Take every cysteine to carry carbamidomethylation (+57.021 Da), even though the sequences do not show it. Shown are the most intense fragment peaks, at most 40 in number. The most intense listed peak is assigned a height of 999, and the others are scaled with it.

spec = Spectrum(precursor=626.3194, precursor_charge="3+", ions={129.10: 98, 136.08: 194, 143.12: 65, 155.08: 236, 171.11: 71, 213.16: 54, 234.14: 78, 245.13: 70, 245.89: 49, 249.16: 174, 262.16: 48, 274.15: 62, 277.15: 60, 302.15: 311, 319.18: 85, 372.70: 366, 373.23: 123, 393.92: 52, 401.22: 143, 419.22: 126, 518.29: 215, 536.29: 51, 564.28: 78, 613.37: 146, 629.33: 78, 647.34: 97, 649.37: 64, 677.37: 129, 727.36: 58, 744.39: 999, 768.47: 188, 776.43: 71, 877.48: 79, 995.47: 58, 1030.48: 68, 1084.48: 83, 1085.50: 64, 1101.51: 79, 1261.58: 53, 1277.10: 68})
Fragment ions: 129.10 y1-H2O, 136.08 imm. Y, 143.12 int VA-CO, 155.08 b2, 171.11 int VA, 213.16 int LV, 234.14 y2, 245.13 int PF, 249.16 int YL-CO, 274.15 a3, 277.15 int YL, 302.15 b3, 372.70 y7^2+, 373.23 a4, 401.22 b4, 419.22 y4, 518.29 y5, 564.28 b5, 629.33 y6-H2O, 647.34 y6, 649.37 a6, 677.37 b6, 727.36 y7-NH3, 744.39 y7, 776.43 b7, 1030.48 y10, 1084.48 y11-NH3, 1101.51 y11
Candidates, best first:
1. GPFVYLVAGDNPEVNASK (very strong, 99%)
Elemental formula: C85H129N21O27; Monoisotopic mass: 1875.9367 Da; Bond coverage: 12 of 17; Source protein: Peptidase M1 membrane alanine aminopeptidase domain-containing protein (SAMN05444388_101130, A0A1M5FVS1); Order not shown by the fragments: G1-P2, G9-N11, N15-A16, S17-K18

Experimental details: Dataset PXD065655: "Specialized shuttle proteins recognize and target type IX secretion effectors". This sample is of Flavobacterium johnsoniae origin. The sample: strain: CJ1827 (streptomycin-resistant derivative of ATCC 17061); material: cell lysate; medium: Casitone Yeast Extract (CYE); extract: anti-GFP co-immunoprecipitation after DSSO cross-linking. The proteins were cleaved with trypsin. Source instrument: Q Exactive Plus. Charge deconvolution was applied to those fragments whose charge was readable.